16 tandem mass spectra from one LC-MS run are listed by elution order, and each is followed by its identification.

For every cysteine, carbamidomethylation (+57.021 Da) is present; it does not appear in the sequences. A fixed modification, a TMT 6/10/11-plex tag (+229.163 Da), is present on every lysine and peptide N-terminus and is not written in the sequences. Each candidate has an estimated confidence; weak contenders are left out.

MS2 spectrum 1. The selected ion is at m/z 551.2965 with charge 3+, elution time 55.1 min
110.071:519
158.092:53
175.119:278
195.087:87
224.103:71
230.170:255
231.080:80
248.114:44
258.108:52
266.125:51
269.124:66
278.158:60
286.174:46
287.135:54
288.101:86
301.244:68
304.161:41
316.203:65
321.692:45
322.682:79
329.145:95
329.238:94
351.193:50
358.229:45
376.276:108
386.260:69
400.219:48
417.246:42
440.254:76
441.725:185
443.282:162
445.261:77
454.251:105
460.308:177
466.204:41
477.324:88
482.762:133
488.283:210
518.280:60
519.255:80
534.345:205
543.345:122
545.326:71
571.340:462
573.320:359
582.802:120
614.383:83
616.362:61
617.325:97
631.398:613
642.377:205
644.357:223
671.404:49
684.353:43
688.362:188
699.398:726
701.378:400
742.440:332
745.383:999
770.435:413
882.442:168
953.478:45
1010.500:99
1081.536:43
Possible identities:
1. VGGQAGAHGAEALER 99%
Elemental formula: C66[13C]4H115N22[15N]O23; Neutral mass: 1650.868 Da
Explained peaks: immonium H = 110.071, y1-NH3 = 158.092, y1 = 175.119, int HG = 195.087, whole tag = 230.170, int GAE = 258.108, int GAH = 266.125, y2-NH3 = 287.135, a1 = 301.244, y2 = 304.161, int GAEA = 329.145, b1 = 329.238, b2 = 386.260, y3-NH3 = 400.219, y3 = 417.246, y8²⁺ = 441.725, b3 = 443.282, b8²⁺ = 454.251, b9²⁺ = 482.762, y4 = 488.283, b10²⁺ = 518.280, a4 = 543.345, b4 = 571.340, b11²⁺ = 582.802, a5 = 614.383, y5 = 617.325, b5 = 642.377, a6 = 671.404, y6 = 688.362, b6 = 699.398, a7 = 742.440, y7 = 745.383, b7 = 770.435, y8 = 882.442, y9 = 953.478, y10 = 1010.500, y11 = 1081.536
Probably mixed in: GASQAGM[Oxidation]TAPGTK, 3+, precursor 550.97. Ions: b2 = 358.229, y1 = 376.276, b3 = 445.261, y2 = 477.324, y3 = 534.345, b4 = 573.320, y4 = 631.398, b5 = 644.357, b6 = 701.378

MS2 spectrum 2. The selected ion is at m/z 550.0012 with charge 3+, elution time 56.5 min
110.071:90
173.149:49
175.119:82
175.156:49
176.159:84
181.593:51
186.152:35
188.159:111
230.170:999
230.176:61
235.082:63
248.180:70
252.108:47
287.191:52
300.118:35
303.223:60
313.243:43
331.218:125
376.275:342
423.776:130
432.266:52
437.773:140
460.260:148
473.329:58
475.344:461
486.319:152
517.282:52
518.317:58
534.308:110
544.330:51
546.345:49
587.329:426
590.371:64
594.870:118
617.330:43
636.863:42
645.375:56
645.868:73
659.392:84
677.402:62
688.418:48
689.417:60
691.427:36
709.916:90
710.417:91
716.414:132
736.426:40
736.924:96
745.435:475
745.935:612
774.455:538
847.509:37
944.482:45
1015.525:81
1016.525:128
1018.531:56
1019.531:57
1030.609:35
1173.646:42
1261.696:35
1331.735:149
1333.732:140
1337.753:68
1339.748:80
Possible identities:
1. TEGKPSDVK 99%
Elemental formula: C64[13C]12H129N14[15N]3O22; Neutral mass: 1646.982 Da
Explained peaks: whole tag = 230.170, int PSD = 300.118, a1 = 303.223, b1 = 331.218, y1 = 376.275, a2 = 432.266, b4²⁺ = 437.773, b2 = 460.260, y2 = 475.344, b3 = 517.282, precursor-NH3³⁺ = 544.330, b7²⁺ = 587.329, y3 = 590.371, y7²⁺ = 594.870, b8²⁺ = 636.863, y8²⁺ = 659.392, y4 = 677.402, y5 = 774.455, b7 = 1173.646

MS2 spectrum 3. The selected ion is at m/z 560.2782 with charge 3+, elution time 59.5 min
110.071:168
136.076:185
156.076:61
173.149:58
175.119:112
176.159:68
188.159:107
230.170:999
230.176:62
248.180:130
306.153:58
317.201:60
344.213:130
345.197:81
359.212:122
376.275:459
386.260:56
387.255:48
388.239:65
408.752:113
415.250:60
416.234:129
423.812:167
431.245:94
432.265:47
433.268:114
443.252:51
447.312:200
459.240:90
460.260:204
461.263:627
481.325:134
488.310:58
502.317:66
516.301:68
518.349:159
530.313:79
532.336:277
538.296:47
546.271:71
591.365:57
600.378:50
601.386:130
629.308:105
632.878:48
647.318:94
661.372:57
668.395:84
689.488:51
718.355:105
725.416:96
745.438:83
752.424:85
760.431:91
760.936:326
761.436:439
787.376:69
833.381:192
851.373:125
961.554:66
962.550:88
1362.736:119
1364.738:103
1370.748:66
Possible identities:
1. DNSTM[Oxidation]GYM[Oxidation]AAK 99%
Elemental formula: C64[13C]8H117N15[15N]2O24S2; Neutral mass: 1677.813 Da
Explained peaks: immonium Y = 136.076, whole tag = 230.170, a1 = 317.201, b1 = 345.197, y1 = 376.275, a2 = 431.245, y2 = 447.312, b2 = 459.240, y3 = 518.349, b3 = 546.271, y4-CH4SO = 601.386, b4-H2O = 629.308, b4 = 647.318, b6-CH4SO = 787.376, b6 = 851.373

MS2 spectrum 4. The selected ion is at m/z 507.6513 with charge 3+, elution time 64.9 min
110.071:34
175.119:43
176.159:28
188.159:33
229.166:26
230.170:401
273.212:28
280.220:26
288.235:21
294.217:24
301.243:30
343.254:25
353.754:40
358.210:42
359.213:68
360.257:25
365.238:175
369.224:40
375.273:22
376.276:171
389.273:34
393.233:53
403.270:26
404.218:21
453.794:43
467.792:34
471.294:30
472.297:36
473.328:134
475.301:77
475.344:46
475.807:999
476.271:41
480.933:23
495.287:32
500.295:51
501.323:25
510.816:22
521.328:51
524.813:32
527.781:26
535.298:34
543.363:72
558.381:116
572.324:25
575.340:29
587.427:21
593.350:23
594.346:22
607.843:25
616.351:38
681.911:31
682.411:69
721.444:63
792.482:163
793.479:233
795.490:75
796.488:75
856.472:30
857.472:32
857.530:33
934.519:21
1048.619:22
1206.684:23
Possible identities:
1. KFAENPK 90%
Elemental formula: C62[13C]12H120N13[15N]3O17; Organism: Sus scrofa; Neutral mass: 1519.932 Da
Explained peaks: whole tag = 230.170, b1²⁺ = 294.217, y1 = 376.276, b3²⁺ = 403.270, b4²⁺ = 467.792, y2 = 473.328, b5²⁺ = 524.813, b1 = 587.427, y6 = 934.519, b5 = 1048.619

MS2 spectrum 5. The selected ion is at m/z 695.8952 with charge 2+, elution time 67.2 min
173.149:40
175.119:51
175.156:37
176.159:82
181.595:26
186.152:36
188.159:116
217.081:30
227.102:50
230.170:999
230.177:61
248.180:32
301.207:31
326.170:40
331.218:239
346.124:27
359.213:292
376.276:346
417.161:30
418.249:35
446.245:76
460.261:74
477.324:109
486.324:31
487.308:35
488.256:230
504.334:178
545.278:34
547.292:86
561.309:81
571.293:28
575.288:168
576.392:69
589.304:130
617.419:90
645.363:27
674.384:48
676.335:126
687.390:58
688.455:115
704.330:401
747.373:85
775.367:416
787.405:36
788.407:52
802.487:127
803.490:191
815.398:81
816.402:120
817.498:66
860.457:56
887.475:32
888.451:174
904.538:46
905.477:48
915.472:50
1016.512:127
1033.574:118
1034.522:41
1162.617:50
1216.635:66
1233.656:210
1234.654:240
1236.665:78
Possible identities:
1. EETPEVTK 99%
Elemental formula: C55[13C]8H105N11[15N]2O21; Neutral mass: 1389.776 Da
Explained peaks: whole tag = 230.170, int PEV = 326.170, a1 = 331.218, b1 = 359.213, y1 = 376.276, a2 = 460.261, y2 = 477.324, b2 = 488.256, a3 = 561.309, b3-H2O = 571.293, y3 = 576.392, b3 = 589.304, a5 = 787.405, y5 = 802.487, b5 = 815.398
Probably mixed in: ESEEALQK, 2+, precursor 696.39. Ions: b2 = 446.245, y2 = 504.334, b3 = 575.288, y3 = 617.419, y4 = 688.455, b4 = 704.330, b5 = 775.367, y5 = 817.498, b6 = 888.451, b7 = 1016.512, y7 = 1033.574

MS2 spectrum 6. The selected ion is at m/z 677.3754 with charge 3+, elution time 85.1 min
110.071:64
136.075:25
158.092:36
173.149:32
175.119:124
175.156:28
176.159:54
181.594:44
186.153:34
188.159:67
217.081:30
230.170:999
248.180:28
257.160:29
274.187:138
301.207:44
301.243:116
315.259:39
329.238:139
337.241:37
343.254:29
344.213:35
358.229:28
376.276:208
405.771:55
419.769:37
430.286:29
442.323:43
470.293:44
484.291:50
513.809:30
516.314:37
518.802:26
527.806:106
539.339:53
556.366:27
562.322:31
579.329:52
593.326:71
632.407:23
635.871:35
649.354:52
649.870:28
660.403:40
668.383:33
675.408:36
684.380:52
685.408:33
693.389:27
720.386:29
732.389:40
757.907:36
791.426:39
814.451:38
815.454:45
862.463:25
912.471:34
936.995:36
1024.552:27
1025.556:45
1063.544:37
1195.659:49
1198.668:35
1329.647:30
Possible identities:
1. NKHESMISELEVR 99%
Elemental formula: C81[13C]8H150N22[15N]2O27S; Neutral mass: 2029.104 Da
Explained peaks: immonium H = 110.071, y1-NH3 = 158.092, y1 = 175.119, whole tag = 230.170, y2-NH3 = 257.160, y2 = 274.187, b1 = 344.213, b3²⁺ = 419.769, b4²⁺ = 484.291, y4 = 516.314, b5-H2O²⁺ = 518.802, b5²⁺ = 527.806, b6²⁺ = 593.326, b7²⁺ = 649.870, b8-H2O²⁺ = 684.380, b8²⁺ = 693.389, y6 = 732.389, b9²⁺ = 757.907, b10²⁺ = 814.451, y9 = 1063.544, y11 = 1329.647
Probably mixed in: VINEEYK, 2+, precursor 676.89. Ions: y1 = 376.276, b2 = 442.323, y2 = 539.339, b3 = 556.366, y3 = 668.383, b4 = 685.408, y6 = 1024.552

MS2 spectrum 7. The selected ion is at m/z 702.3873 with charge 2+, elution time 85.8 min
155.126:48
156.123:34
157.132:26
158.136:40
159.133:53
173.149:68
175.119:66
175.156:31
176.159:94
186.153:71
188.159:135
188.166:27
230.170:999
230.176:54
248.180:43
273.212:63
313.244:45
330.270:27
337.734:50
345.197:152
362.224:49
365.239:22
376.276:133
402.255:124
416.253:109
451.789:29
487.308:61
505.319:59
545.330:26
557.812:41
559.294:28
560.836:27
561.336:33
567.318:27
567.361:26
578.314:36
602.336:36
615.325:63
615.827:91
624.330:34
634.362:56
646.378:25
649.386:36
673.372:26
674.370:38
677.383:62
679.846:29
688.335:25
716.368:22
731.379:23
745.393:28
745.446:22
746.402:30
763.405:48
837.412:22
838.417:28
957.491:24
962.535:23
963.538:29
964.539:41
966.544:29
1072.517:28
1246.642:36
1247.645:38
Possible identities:
1. YQGVCPPVVR 90%
Elemental formula: C60[13C]4H103N16[15N]O16S; Neutral mass: 1402.760 Da
Explained peaks: y1 = 175.119, whole tag = 230.170, a1 = 365.239, y5 = 567.361, b3 = 578.314, a4 = 649.386, b4 = 677.383, b5 = 837.412

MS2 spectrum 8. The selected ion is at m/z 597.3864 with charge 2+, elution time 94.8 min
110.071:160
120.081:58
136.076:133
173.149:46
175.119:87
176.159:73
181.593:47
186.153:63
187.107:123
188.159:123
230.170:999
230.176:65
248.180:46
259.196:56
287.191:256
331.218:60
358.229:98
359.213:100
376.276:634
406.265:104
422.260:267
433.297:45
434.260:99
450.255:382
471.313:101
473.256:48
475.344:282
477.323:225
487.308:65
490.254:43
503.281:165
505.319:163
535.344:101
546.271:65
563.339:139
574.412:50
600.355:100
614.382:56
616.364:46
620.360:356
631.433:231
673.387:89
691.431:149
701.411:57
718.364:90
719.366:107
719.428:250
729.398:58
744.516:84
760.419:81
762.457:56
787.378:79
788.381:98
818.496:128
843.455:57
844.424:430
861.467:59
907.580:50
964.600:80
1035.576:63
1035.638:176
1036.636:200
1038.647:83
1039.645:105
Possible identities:
1. GYIGVVK 99%
Elemental formula: C51[13C]8H98N10[15N]2O13; Neutral mass: 1192.758 Da
Explained peaks: immonium Y = 136.076, whole tag = 230.170, a1 = 259.196, b1 = 287.191, y1 = 376.276, a2 = 422.260, b2 = 450.255, y2 = 475.344, a3 = 535.344, b3 = 563.339, y3 = 574.412, b4 = 620.360, y4 = 631.433, a5 = 691.431, b5-H2O = 701.411, b5 = 719.428, y5 = 744.516, b6 = 818.496, y6 = 907.580

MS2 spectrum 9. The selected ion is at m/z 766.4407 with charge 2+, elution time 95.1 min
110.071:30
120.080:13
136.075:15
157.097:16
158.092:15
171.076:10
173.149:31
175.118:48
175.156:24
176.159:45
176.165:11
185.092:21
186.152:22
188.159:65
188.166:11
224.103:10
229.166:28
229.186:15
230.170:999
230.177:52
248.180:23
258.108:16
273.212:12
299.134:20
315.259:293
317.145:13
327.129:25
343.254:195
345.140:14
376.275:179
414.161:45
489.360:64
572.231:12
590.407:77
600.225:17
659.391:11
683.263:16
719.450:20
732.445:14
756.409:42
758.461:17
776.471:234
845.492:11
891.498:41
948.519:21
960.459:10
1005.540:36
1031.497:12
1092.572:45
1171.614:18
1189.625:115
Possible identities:
1. IPSGGDGETLK 99%
Elemental formula: C61[13C]8H116N14[15N]2O22; Neutral mass: 1530.867 Da
Explained peaks: int PS-CO = 157.097, int PS = 185.092, whole tag = 230.170, int PSGG = 299.134, a1 = 315.259, b1 = 343.254, y1 = 376.275, int PSGGD = 414.161, y2 = 489.360, y3 = 590.407, y4 = 719.450, b6 = 756.409, y5-H2O = 758.461, y5 = 776.471, y6 = 891.498, y7 = 948.519, y8 = 1005.540, y9 = 1092.572, y10-H2O = 1171.614, y10 = 1189.625

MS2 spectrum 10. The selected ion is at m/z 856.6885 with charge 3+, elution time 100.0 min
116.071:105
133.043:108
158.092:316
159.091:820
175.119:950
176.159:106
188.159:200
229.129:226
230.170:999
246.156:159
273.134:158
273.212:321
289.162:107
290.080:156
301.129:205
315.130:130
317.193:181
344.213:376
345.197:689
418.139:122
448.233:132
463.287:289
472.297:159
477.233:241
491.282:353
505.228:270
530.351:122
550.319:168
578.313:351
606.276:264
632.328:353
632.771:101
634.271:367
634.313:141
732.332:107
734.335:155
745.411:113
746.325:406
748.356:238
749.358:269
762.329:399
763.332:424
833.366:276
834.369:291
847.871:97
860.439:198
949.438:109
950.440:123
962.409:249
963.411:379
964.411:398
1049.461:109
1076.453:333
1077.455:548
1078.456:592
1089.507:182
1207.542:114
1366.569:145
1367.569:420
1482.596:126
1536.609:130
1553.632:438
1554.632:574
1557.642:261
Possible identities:
1. LECIDNDECADEEPACEGGR 90%
Elemental formula: C97[13C]4H159N28[15N]O43S3; Neutral mass: 2567.044 Da
Explained peaks: immonium C(cam) = 133.043, y1-NH3 = 158.092, y1 = 175.119, whole tag = 230.170, y3 = 289.162, b2 = 472.297, b3 = 632.328, b4 = 745.411, y7 = 746.325, b5 = 860.439, b7 = 1089.507
Probably mixed in: DCEQAENWMAAR, 2+, precursor 855.38. Ions: y2 = 246.156, y3 = 317.193, y4 = 448.233, b2 = 505.228, b3 = 634.271, y5 = 634.313, y6 = 748.356, b4 = 762.329, b5 = 833.366, b6 = 962.409, b7 = 1076.453

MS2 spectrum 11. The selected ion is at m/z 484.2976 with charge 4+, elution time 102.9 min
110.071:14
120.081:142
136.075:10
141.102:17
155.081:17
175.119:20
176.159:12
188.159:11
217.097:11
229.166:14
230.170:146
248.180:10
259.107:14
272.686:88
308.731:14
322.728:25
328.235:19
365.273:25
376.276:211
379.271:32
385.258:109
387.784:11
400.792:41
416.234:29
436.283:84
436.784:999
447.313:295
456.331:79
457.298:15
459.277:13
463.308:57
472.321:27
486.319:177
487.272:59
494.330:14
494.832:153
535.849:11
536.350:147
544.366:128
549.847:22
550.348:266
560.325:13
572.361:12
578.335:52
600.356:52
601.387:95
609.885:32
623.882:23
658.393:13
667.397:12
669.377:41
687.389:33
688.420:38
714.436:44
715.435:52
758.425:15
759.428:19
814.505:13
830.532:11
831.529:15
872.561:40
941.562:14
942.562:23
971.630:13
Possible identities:
1. GKLDVQFSGPAK 99%
Elemental formula: C80[13C]12H151N18[15N]3O23; Organism: Sus scrofa; Neutral mass: 1933.161 Da
Explained peaks: immonium F = 120.081, int GP = 155.081, whole tag = 230.170, y3²⁺ = 272.686, b2²⁺ = 322.728, y1 = 376.276, b3²⁺ = 379.271, b4²⁺ = 436.784, y2 = 447.313, b5²⁺ = 486.319, y3 = 544.366, b6²⁺ = 550.348, y4 = 601.387, b7²⁺ = 623.882, b8-H2O²⁺ = 658.393, b8²⁺ = 667.397, b9-NH3²⁺ = 687.389, y5 = 688.420, b4 = 872.561, b5 = 971.630

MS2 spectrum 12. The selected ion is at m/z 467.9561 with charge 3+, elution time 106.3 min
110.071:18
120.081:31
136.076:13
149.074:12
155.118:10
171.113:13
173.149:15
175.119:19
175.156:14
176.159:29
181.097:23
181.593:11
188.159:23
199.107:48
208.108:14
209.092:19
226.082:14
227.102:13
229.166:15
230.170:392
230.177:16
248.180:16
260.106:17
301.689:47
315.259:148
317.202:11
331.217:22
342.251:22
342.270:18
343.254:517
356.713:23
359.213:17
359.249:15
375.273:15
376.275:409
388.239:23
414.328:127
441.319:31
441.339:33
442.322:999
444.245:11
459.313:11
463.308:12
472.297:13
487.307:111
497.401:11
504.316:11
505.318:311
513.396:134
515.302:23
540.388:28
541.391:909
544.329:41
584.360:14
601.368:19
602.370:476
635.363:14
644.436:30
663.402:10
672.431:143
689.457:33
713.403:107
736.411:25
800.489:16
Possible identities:
1. LVVMQPEK 99%
Elemental formula: C58[13C]8H114N12[15N]2O16S; Neutral mass: 1400.846 Da
Explained peaks: int PE-CO = 199.107, int PE-H2O = 209.092, int PE = 227.102, whole tag = 230.170, int MQ = 260.106, y3²⁺ = 301.689, a1 = 315.259, b1 = 343.254, y4-H2O²⁺ = 356.713, y1-NH3 = 359.249, y1 = 376.275, a2 = 414.328, b2 = 442.322, y2-H2O = 487.307, y2 = 505.318, a3 = 513.396, b3 = 541.391, y3-H2O = 584.360, y3 = 602.370, a4 = 644.436, b4 = 672.431, y4-NH3 = 713.403, b5 = 800.489

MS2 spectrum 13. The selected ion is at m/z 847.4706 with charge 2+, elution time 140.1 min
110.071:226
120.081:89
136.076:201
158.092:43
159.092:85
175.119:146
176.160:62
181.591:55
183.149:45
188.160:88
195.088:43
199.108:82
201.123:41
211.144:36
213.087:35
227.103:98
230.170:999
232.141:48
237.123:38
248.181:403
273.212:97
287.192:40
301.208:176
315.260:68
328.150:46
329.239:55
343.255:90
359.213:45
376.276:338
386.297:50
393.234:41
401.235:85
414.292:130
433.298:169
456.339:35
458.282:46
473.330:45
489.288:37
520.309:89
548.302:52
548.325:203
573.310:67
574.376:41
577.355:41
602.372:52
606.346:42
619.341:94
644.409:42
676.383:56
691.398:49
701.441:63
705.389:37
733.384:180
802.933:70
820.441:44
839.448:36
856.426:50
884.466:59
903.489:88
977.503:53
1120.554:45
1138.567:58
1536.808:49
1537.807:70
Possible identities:
1. ALYNETESLLVGR 99%
Elemental formula: C72[13C]4H125N18[15N]O24; Neutral mass: 1692.927 Da
Explained peaks: immonium Y = 136.076, y1-NH3 = 158.092, y1 = 175.119, whole tag = 230.170, y2 = 232.141, a1 = 273.212, b1 = 301.208, a2 = 386.297, b2 = 414.292, b3 = 577.355, y6 = 644.409, b4 = 691.398, b5 = 820.441

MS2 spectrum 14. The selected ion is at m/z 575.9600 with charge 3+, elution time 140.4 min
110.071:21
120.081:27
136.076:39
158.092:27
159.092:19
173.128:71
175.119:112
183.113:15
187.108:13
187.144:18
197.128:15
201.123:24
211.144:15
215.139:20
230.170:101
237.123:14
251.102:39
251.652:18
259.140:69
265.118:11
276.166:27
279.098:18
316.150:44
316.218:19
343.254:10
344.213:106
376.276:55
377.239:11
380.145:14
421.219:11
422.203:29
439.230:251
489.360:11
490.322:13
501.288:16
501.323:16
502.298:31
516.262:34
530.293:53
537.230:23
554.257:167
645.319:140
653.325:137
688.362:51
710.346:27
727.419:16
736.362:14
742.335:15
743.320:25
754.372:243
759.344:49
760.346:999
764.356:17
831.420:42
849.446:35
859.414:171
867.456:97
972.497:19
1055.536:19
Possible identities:
1. NWDDVLTVDYTR 99%
Elemental formula: C74[13C]4H117N18[15N]O25; Organism: Sus scrofa; Neutral mass: 1724.858 Da
Explained peaks: immonium Y = 136.076, y1-NH3 = 158.092, immonium W = 159.092, int TV-CO = 173.128, y1 = 175.119, int TV-H2O = 183.113, int LT-CO = 187.144, int LT-H2O = 197.128, int TV = 201.123, int LT = 215.139, whole tag = 230.170, int YT-CO = 237.123, int DY-CO = 251.102, y2-NH3 = 259.140, int YT = 265.118, y2 = 276.166, int DY = 279.098, int TVD = 316.150, a1 = 316.218, b1 = 344.213, int DYT = 380.145, y3-H2O = 421.219, y3-NH3 = 422.203, y3 = 439.230, a2 = 502.298, b2 = 530.293, y4-NH3 = 537.230, y4 = 554.257, b3 = 645.319, y5 = 653.325, y6-H2O = 736.362, b4-H2O = 742.335, b4-NH3 = 743.320, y6 = 754.372, b4 = 760.346, a5 = 831.420, y7-H2O = 849.446, b5 = 859.414, y7 = 867.456, b6 = 972.497, b7-H2O = 1055.536

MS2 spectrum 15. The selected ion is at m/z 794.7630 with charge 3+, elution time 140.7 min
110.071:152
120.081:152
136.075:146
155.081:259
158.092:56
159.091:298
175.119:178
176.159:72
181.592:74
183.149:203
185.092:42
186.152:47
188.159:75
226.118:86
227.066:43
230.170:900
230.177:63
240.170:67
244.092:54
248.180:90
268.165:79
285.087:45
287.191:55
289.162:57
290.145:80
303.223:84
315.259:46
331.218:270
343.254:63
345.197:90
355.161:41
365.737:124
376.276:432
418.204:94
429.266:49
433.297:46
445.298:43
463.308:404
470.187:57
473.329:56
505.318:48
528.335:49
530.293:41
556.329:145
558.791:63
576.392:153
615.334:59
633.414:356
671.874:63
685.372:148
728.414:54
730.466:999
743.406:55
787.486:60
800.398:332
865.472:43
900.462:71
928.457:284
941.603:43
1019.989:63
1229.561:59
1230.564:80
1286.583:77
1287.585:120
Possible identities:
1. TPQEDQWDGVGPIPGLSK 99%
Elemental formula: C101[13C]8H170N24[15N]2O33; Neutral mass: 2381.267 Da
Explained peaks: int GP = 155.081, immonium W = 159.091, int PQ = 226.118, whole tag = 230.170, int DQ = 244.092, int GPI = 268.165, a1 = 303.223, b1 = 331.218, int PQE = 355.161, y5²⁺ = 365.737, y1 = 376.276, y2-H2O = 445.298, y2 = 463.308, int PQED = 470.187, a3 = 528.335, b3 = 556.329, y3 = 576.392, y4 = 633.414, b4 = 685.372, y5 = 730.466, b5 = 800.398, a6 = 900.462, b6 = 928.457, b8 = 1229.561, b8 isotope = 1230.564, b9 = 1286.583, b9 isotope = 1287.585

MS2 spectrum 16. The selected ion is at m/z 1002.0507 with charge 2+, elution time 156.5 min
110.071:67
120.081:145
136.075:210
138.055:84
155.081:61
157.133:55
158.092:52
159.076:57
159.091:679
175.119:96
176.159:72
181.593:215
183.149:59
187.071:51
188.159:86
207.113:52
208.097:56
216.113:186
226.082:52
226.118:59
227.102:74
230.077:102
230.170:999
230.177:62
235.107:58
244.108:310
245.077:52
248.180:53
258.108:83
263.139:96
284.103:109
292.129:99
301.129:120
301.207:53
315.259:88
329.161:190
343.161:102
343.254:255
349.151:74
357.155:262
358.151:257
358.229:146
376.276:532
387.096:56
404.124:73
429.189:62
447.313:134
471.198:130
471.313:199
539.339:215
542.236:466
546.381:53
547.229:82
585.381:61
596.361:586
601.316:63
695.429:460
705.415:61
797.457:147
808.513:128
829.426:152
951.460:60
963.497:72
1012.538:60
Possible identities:
1. QLSFEEFSM[Oxidation]LVAK 90%
Elemental formula: C86[13C]8H149N17[15N]2O26S; Neutral mass: 2002.087 Da
Explained peaks: immonium F = 120.081, whole tag = 230.170, b1 = 358.229, y1 = 376.276, y2 = 447.313, b2 = 471.313, y3 = 546.381, b4 = 705.415, b6 = 963.497

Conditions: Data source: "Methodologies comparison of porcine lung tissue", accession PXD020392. The specimen is from Sus scrofa domesticus. Conditions of this sample: material: lung tissue; tmt mix: control and hydrogen sulfide inhalation lung samples; fraction: fraction 4. The sample was digested using trypsin. Instrument: Orbitrap Fusion Lumos; fragmentation: HCD.